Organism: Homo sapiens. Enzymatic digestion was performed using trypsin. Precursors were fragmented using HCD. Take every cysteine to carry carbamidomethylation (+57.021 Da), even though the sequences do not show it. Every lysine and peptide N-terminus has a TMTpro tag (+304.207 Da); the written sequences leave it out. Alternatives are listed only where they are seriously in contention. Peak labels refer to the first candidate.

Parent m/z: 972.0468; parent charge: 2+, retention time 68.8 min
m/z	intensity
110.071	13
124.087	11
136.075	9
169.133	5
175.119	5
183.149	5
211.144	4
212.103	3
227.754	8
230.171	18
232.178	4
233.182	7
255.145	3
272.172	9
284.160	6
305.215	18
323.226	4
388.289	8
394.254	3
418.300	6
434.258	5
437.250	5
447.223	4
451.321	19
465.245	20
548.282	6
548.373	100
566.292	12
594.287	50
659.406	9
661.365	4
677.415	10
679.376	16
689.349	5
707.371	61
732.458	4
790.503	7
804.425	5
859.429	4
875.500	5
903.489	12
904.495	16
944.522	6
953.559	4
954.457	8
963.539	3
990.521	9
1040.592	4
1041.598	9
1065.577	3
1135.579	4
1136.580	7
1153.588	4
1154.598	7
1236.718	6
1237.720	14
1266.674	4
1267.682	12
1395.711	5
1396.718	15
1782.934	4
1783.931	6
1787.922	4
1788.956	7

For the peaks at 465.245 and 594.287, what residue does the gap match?
Between the peaks lies a gap of 129.042, matching glutamate (E), for which the residue mass is 129.043.

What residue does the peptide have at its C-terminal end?
The residue is lysine (K).

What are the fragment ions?
y1 (451.321) | y2 (548.373) | y3 (677.415) | y4 (790.503) | y5 (953.559) | y6 (1040.592) | y8 (1236.718) | b1 (465.245) | b2 (594.287) | b3 (707.371) | b4 (804.425) | b5 (903.489) | b6 (990.521) | b7 (1153.588) | b8 (1266.674) | b9 (1395.711) | y3-H2O (659.406) | b7-H2O (1135.579) | a1 (437.250) | a2 (566.292) | a3 (679.376) | a5 (875.500) | precursor-NH3^2 (963.539) | internal-LP-CO (183.149) | internal-LP (211.144) | internal-PVS (284.160) | internal-PVSY (447.223) | internal-PVSYLE (689.349) | imm. Y (136.075) | intact tag (305.215)

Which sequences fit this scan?
CELPVSYLEPK [0.99]